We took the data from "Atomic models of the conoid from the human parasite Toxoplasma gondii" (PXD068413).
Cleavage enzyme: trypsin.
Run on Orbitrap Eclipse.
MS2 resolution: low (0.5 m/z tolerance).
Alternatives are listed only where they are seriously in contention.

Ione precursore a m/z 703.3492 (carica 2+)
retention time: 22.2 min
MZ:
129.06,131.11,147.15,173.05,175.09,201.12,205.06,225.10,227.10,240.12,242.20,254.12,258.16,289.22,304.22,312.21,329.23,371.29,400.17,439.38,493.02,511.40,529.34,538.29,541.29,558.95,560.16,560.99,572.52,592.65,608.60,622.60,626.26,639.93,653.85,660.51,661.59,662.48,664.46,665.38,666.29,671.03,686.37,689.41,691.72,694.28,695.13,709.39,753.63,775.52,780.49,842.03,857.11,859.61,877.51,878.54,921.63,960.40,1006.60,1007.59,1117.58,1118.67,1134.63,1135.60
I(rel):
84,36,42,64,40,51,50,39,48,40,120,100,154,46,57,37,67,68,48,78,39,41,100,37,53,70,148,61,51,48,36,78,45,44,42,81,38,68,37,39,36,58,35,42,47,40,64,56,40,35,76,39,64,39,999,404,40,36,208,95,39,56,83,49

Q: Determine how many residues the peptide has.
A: Residues: 14.

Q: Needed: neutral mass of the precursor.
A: The calculation (m/z − 1.00728) × 2 returns 1404.684 Da.

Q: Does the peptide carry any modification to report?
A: No, nothing to report.

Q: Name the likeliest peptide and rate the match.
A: ASLQEPASSVSSSR
Estimated confidence: very strong

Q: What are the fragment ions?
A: 175.09 y(1), 709.39 y(7), 780.49 y(8), 877.51 y(9), 439.38 y(9)(2+), 1006.60 y(10), 1134.63 y(11), 529.34 b(5), 859.61 y(9)-18, 1117.58 y(11)-17, 254.12 b(3)-18, 511.40 b(5)-18, 131.11 a(2), 878.54 y(9) 13C, 1007.59 y(10) 13C, 1135.60 y(11) 13C

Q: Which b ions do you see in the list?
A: b5.

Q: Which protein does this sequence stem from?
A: Uncharacterized protein (TGME49_227320, S8EUV1), residues 805 to 818.

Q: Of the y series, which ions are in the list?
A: y1, y7, y8, y9, y10 and y11.

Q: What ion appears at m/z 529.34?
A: That peak, m/z 529.34, is b(5): the first 5 residues (ASLQE), charge 1+.